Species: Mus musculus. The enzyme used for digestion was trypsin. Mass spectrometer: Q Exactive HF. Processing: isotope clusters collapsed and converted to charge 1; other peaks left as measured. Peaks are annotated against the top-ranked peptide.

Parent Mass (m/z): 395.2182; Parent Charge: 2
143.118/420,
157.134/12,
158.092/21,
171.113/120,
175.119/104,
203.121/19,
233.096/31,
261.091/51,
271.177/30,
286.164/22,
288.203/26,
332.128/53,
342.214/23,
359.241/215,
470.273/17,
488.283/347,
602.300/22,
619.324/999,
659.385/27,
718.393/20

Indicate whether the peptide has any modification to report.
None.

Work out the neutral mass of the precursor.
The calculation (m/z − 1.00728) × 2 returns 788.422 Da.

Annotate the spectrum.
  143.118 a2
  158.092 y1-NH3
  171.113 b2
  175.119 y1
  233.096 int(ME-CO)
  261.091 int(ME)
  271.177 y2-NH3
  288.203 y2
  332.128 int(MEA)
  342.214 y3-NH3
  359.241 y3
  470.273 y4-H2O
  488.283 y4
  602.300 y5-NH3
  619.324 y5
  718.393 y6

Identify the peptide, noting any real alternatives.
AVMEALR
Est. probability: 0.99

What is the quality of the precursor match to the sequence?
Computed m/z 395.2180, giving +0.5 ppm error.

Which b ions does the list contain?
b2.